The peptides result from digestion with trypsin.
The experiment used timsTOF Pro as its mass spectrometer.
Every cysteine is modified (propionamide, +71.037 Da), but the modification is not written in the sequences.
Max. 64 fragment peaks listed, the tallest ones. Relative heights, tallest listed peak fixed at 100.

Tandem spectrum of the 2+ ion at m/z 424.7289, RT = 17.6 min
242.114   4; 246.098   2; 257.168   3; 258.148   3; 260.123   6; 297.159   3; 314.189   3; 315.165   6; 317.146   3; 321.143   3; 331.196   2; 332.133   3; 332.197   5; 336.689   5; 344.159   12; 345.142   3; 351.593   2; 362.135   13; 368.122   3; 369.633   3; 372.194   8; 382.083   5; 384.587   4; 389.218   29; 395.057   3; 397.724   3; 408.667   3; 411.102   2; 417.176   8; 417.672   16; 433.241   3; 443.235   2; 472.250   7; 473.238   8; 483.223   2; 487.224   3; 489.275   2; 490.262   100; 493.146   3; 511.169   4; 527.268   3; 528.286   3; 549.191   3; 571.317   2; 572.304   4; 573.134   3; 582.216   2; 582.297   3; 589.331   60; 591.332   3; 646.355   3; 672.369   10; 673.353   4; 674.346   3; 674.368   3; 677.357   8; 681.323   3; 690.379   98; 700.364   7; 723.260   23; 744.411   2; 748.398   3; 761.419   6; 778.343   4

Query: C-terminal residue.
Lysine, K.

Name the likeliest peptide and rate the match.
* SATVTGGQK [firm]

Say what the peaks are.
b3-18 (242.114) | y2-17 (258.148) | b3 (260.123) | y3-17 (315.165) | y3 (332.197) | y7-18^2 (336.689) | internal TGGQ (344.159) | y4-17 (372.194) | y4 (389.218) | y5-18 (472.250) | y5-17 (473.238) | y5 (490.262) | y6-18 (571.317) | y6-17 (572.304) | y6 (589.331) | y7-18 (672.369) | y7-17 (673.353) | y7 (690.379) | y8 (761.419)

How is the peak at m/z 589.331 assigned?
The peak at m/z 589.331 is the ion y6, which here means the last 6 residues (VTGGQK), charge 1+.